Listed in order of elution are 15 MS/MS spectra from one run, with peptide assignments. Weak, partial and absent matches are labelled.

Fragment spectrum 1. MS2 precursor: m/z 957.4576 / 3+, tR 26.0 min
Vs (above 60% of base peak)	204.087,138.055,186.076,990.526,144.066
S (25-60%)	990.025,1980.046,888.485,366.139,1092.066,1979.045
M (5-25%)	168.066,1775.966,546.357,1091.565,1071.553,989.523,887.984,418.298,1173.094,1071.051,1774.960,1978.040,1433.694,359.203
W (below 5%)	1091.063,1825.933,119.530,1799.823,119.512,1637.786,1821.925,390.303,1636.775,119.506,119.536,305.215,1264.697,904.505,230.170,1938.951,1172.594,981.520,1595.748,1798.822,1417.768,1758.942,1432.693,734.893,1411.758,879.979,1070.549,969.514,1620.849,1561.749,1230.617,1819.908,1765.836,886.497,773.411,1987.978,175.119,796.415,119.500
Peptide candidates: none found

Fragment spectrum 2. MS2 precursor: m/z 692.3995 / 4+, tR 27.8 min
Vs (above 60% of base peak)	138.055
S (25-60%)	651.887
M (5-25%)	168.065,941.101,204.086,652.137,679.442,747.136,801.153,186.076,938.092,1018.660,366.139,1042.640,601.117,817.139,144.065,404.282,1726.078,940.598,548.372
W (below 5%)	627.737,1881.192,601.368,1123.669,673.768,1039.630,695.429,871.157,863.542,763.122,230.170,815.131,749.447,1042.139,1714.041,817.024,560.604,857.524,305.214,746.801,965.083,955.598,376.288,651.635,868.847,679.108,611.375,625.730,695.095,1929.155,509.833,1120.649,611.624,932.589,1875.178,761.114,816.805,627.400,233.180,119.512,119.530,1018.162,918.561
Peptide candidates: none found

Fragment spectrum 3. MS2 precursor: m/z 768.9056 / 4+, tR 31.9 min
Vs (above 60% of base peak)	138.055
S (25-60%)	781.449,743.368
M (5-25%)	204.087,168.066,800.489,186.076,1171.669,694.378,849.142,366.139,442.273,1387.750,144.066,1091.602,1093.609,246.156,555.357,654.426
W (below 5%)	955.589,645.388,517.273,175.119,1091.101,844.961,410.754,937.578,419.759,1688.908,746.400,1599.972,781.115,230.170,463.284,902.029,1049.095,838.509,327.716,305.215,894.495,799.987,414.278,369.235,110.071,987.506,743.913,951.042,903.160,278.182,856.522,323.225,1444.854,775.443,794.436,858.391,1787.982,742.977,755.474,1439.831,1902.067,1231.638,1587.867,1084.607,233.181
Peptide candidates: unknown

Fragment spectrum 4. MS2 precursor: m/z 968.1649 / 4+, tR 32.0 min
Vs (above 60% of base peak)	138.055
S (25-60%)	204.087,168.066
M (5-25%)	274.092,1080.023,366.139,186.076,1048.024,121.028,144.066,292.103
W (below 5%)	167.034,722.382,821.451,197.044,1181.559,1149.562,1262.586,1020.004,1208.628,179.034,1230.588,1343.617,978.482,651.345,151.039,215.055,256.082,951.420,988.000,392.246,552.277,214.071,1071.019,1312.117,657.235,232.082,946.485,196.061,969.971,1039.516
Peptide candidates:
- [TMTpro]-SC[Carbamidomethyl]VAVTSAQPQN[Glycan:HexNAc4Hex5NeuAc1]M[Oxidation]SR (prob. 0.90)
Explained intensity: 84% | Source protein: Plexin-B2 (PLXNB2, O15031) | Location: 517-531 | Residues whose order the peaks leave open: T6-Q9, P10-R15
Peaks accounted for: ox HexNAc fragment (138.055), ox HexNAc fragment (144.066), ox HexNAc-2H2O (168.066), ox HexNAc-H2O (186.076), ox HexNAc (204.087), ox NeuAc-H2O (274.092), ox NeuAc (292.103), ox HexHexNAc (366.139), b1 (392.246), b2 (552.277), b3 (651.345), ox HexHexNAcNeuAc (657.235), b4 (722.382), b5 (821.451), Y0^2+ (978.482), Y1^2+ (1080.023), Y2^2+ (1181.559), b9 (1208.628), Y3^2+ (1262.586), Y4^2+ (1343.617)

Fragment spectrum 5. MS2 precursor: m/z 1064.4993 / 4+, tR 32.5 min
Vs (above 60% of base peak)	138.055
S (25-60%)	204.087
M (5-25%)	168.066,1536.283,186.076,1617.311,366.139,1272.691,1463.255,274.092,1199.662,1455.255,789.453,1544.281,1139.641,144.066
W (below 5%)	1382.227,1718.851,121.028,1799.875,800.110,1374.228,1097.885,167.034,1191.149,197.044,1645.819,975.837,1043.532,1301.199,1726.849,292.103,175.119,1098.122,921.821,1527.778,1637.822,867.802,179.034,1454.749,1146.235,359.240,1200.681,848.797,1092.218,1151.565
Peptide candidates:
- [TMTpro]-RVNDN[Glycan:HexNAc4Hex5Fuc1NeuAc1]K[TMTpro]TAAEEALR (prob. 0.90)
Explained intensity: 77% | Source protein: Laminin subunit gamma-1 (LAMC1, P11047) | Location: 1376-1389 | Residues whose order the peaks leave open: R1-D4, N5-E11, A12-L13
Peaks accounted for: ox HexNAc fragment (138.055), ox HexNAc fragment (144.066), ox HexNAc-2H2O (168.066), y1 (175.119), ox HexNAc-H2O (186.076), ox HexNAc (204.087), ox NeuAc-H2O (274.092), ox NeuAc (292.103), y3 (359.240), ox HexHexNAc (366.139), b4 (789.453), Y1^3+ (800.110), Y1+Fuc^3+ (848.797), Y2^3+ (867.802), Y3^3+ (921.821), Y4^3+ (975.837), Y0^2+ (1098.122), Y1^2+ (1199.662), Y1+Fuc^2+ (1272.691), Y2^2+ (1301.199), Y2+Fuc^2+ (1374.228), Y3^2+ (1382.227), Y4^2+ (1463.255), Y5^2+ (1544.281)

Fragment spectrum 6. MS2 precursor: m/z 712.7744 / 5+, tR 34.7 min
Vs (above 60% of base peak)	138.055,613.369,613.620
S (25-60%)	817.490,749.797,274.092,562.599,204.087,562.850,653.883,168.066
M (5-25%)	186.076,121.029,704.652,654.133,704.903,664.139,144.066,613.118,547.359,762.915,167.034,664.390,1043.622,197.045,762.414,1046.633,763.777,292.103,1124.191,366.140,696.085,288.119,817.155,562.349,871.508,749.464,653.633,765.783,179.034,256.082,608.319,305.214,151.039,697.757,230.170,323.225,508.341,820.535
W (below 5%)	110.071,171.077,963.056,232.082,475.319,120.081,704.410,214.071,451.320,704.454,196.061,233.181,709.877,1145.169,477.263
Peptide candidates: not identified

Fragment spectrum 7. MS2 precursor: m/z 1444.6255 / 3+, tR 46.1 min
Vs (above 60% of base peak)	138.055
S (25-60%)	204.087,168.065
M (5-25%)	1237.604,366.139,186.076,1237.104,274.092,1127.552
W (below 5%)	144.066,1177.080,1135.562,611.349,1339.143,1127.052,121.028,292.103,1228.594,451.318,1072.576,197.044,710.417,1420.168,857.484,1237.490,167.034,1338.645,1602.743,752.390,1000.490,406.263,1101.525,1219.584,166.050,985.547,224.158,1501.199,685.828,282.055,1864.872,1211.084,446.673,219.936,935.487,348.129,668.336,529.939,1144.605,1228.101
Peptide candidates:
- [TMTpro]-TC[Carbamidomethyl]VSNC[Carbamidomethyl]TASQFVC[Carbamidomethyl]K[TMTpro] with an N-glycan of about 2061 Da, composition not settled, taking the precursor as the M+1 isotope peak (prob. 0.90)
Peaks accounted for: ox HexNAc fragment (138.055), ox HexNAc fragment (144.066), ox HexNAc-2H2O (168.065), ox HexNAc-H2O (186.076), ox HexNAc (204.087), ox HexHexNAc (366.139), b1 (406.263), y1 (451.318), y2 (611.349), y3 (710.417), b4 (752.390), y4 (857.484), y5 (985.547), y6 (1072.576), Y0^2+ (1135.562), Y1^2+ (1237.104), Y1^2+ isotope (1237.604), Y2^2+ (1338.645), Y2^2+ isotope (1339.143), y13 (1864.872)

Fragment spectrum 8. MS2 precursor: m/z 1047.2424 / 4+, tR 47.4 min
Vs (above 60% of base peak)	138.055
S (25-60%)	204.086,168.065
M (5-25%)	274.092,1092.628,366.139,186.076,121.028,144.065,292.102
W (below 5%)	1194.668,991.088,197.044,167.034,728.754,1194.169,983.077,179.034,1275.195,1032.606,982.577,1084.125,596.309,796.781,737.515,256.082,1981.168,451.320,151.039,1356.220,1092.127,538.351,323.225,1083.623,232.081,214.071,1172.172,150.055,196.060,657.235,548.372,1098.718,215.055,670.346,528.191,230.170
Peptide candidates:
- [TMTpro]-K[TMTpro]TLFC[Carbamidomethyl]N[Glycan:HexNAc4Hex5NeuAc2]ASK[TMTpro] (prob. 0.90)
Explained intensity: 86% | Source protein: C4b-binding protein beta chain (C4BPB, P20851) | Location: 59-67 | Residues whose order the peaks leave open: T2-F4, C5-A7
Peaks accounted for: ox HexNAc fragment (138.055), ox HexNAc fragment (144.065), ox HexNAc-2H2O (168.065), ox HexNAc-H2O (186.076), ox HexNAc (204.086), ox NeuAc-H2O (274.092), ox NeuAc (292.102), ox HexHexNAc (366.139), y1 (451.320), ox Hex2HexNAc (528.191), y2 (538.351), ox HexHexNAcNeuAc (657.235), Y1^3+ (728.754), b1 (737.515), Y0^2+ (991.088), Y1^2+ (1092.628), b4 (1098.718), Y2^2+ (1194.169), Y2^2+ isotope (1194.668), Y3^2+ (1275.195), Y4^2+ (1356.220), Y0 (1981.168)

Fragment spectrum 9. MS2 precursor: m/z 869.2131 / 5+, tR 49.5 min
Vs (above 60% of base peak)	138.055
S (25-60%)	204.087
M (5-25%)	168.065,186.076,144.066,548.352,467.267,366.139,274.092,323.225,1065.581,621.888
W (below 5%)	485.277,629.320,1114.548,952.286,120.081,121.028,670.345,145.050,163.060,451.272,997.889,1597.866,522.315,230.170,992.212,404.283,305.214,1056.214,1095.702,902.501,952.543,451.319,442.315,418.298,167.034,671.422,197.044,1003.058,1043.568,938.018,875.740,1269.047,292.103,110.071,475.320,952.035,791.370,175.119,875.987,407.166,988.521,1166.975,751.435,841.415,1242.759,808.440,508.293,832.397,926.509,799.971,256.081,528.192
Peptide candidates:
- [TMTpro]-VYC[Carbamidomethyl]NFTAGGSTC[Carbamidomethyl]VFPDK[TMTpro]K[TMTpro] plus an N-glycan near 1378 Da; its composition is open (prob. 0.90)
Peaks accounted for: imm F (120.081), ox HexNAc fragment (138.055), ox HexNAc fragment (144.066), ox HexNAc-2H2O (168.065), ox HexNAc-H2O (186.076), ox HexNAc (204.087), cleaved tag (305.214), ox HexHexNAc (366.139), b1 (404.283), y2^2+ (442.315), y1 (451.319), ox Hex2HexNAc (528.192), y4^2+ (548.352), y5^2+ (621.888), y6^2+ (671.422), y7^2+ (751.435), b4 (841.415), y11^2+ (902.501), y12^2+ (938.018), Y0^3+ (988.521), Y1^3+ (1056.214), y4 (1095.702), y5 (1242.759)

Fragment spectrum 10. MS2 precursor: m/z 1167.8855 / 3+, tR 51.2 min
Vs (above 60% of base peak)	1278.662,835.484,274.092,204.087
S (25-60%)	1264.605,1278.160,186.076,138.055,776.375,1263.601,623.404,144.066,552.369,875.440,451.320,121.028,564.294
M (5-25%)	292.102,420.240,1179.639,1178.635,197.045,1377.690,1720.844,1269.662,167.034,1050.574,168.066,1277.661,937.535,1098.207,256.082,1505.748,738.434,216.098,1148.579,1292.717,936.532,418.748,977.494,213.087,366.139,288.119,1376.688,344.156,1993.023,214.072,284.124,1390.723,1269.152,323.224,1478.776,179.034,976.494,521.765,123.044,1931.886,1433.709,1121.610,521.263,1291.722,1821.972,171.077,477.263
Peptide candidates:
- [TMTpro]-DGSPDVTTADIGANTPDATK[TMTpro] plus O-linked sugar of composition HexNAc1Hex1NeuAc2 (+947.323 Da), site not determined (prob. 0.90)
Peaks accounted for: ox HexNAc fragment (138.055), ox HexNAc fragment (144.066), ox HexNAc-2H2O (168.066), ox HexNAc-H2O (186.076), ox HexNAc (204.087), internal-PD (213.087), internal-NT (216.098), ox NeuAc-H2O (274.092), internal-PDA (284.124), internal-TAD (288.119), ox NeuAc (292.102), internal-GANT (344.156), ox HexHexNAc (366.139), b1 (420.240), y1 (451.320), b2 (477.263), y2 (552.369), b3 (564.294), y3 (623.404), y4 (738.434), b5 (776.375), y5 (835.484), b6 (875.440), y6 (936.532), y6 isotope (937.535), b7 (976.494), y7 (1050.574), y8 (1121.610), b9 (1148.579), y9 (1178.635), y9 isotope (1179.639), b10 (1263.601), b10 isotope (1264.605), Y0^2+ (1277.661), y10 (1291.722), b11 (1376.688), b12 (1433.709)

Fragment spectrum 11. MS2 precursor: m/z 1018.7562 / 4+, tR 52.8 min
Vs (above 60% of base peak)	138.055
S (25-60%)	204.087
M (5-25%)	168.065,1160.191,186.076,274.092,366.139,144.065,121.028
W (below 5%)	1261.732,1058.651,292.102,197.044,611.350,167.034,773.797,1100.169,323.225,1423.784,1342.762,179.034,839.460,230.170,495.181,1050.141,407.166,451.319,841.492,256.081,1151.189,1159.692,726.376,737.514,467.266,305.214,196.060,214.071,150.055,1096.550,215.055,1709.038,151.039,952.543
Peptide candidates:
- [TMTpro]-K[TMTpro]N[Glycan:HexNAc5Hex4NeuAc1]VTLILDC[Carbamidomethyl]K[TMTpro] via the M+1 peak (prob. 0.90)
Explained intensity: 87% | Source protein: Collagen alpha-1(V) chain (COL5A1, P20908) | Location: 175-184 | Residues whose order the peaks leave open: N2-L5
Peaks accounted for: ox HexNAc fragment (138.055), ox HexNAc fragment (144.065), ox HexNAc-2H2O (168.065), ox HexNAc-H2O (186.076), ox HexNAc (204.087), ox NeuAc-H2O (274.092), ox NeuAc (292.102), cleaved tag (305.214), ox HexHexNAc (366.139), y1 (451.319), y2 (611.350), y3 (726.376), b1 (737.514), Y1^3+ (773.797), y4 (839.460), Y2^3+ (841.492), y5 (952.543), Y0^2+ (1058.651), Y1^2+ (1160.191), Y2^2+ (1261.732), Y3^2+ (1342.762), Y4^2+ (1423.784)

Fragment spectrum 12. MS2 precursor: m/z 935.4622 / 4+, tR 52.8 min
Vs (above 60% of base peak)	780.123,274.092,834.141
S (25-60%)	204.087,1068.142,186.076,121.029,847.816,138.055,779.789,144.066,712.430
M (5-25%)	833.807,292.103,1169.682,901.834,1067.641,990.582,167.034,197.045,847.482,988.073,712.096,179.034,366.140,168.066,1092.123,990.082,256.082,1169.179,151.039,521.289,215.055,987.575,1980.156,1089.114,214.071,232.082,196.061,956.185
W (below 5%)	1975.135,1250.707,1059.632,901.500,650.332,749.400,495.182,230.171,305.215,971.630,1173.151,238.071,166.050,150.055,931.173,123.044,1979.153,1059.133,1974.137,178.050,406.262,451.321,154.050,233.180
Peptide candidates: unknown

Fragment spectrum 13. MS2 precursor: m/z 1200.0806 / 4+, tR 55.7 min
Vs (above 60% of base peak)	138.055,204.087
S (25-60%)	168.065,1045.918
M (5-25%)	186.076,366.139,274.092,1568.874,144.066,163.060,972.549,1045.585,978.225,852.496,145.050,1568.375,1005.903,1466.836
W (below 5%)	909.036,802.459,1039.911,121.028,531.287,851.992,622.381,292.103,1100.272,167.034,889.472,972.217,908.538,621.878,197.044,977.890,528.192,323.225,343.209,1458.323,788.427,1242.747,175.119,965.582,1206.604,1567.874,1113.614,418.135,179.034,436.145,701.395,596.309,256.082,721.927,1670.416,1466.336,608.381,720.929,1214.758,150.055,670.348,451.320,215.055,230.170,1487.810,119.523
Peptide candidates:
- [TMTpro]-TVSRPVQGIPTYVLLNTSGISTPAR, glycosylated (about 1865 Da of glycan, composition uncertain), taking the precursor as the M+1 isotope peak (prob. 0.90)
Peaks accounted for: ox HexNAc fragment (138.055), ox HexNAc fragment (144.066), ox HexNAc-2H2O (168.065), y1 (175.119), ox HexNAc-H2O (186.076), ox HexNAc (204.087), y3 (343.209), ox HexHexNAc (366.139), ox Hex2HexNAc (528.192), y5 (531.287), b9^2+ (621.878), b9^2+ isotope (622.381), y7 (701.395), b11^2+ (720.929), y8 (788.427), b12^2+ (802.459), b13^2+ (851.992), y9 (889.472), b14^2+ (908.538), b14^2+ isotope (909.036), Y0^3+ (977.890), Y1^3+ (1045.585), Y1^3+ isotope (1045.918), a9 (1214.758), b9 (1242.747), Y0^2+ (1466.336), Y1^2+ (1567.874), Y1^2+ isotope (1568.375), Y1^2+ 2nd isotope (1568.874)

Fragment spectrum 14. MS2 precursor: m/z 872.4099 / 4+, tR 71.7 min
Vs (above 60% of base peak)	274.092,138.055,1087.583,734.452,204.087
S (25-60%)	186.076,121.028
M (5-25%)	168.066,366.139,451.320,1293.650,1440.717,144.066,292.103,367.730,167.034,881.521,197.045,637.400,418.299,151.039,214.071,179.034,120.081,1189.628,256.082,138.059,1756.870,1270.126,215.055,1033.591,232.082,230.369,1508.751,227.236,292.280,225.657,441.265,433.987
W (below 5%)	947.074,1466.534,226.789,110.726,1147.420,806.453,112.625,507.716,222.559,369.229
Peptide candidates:
- [TMTpro]-ITEGTTQEEFPWK[TMTpro] + O-linked sugar of composition HexNAc2Hex2NeuAc2 (+1312.455 Da) (site open) (prob. 0.90)
Peaks accounted for: imm F (120.081), ox HexNAc fragment (138.055), ox HexNAc fragment (144.066), ox HexNAc-2H2O (168.066), ox HexNAc-H2O (186.076), ox HexNAc (204.087), ox NeuAc-H2O (274.092), ox NeuAc (292.103), ox HexHexNAc (366.139), y3^2+ (367.730), b1 (418.299), y4^2+ (441.265), y1 (451.320), y2 (637.400), y3 (734.452), b5 (806.453), y4 (881.521), Y0^2+ (1087.583), b9 (1293.650), b10 (1440.717), y12 (1756.870)

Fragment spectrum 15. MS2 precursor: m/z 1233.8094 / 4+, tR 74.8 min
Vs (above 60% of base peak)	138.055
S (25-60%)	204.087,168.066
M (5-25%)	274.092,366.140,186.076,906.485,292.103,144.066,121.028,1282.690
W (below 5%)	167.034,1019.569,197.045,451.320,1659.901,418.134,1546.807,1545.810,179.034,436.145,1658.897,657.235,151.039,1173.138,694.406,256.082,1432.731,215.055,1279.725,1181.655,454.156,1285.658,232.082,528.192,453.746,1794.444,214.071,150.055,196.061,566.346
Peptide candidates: no reliable match

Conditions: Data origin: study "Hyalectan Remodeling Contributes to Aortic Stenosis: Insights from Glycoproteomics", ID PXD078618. In terms of species, the sample is from Homo sapiens. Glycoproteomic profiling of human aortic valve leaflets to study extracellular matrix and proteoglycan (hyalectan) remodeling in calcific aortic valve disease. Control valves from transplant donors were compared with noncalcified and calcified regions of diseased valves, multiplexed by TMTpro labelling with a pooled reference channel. Sample details: material: aortic valve leaflet; extract: guanidine HCl extract, glycopeptide enriched (HILIC-Z); multiplexed groups: control valve, noncalcified and calcified regions of diseased valve, pooled reference. enzyme=trypsin. MS/MS on Orbitrap Ascend, fragmentation by HCD.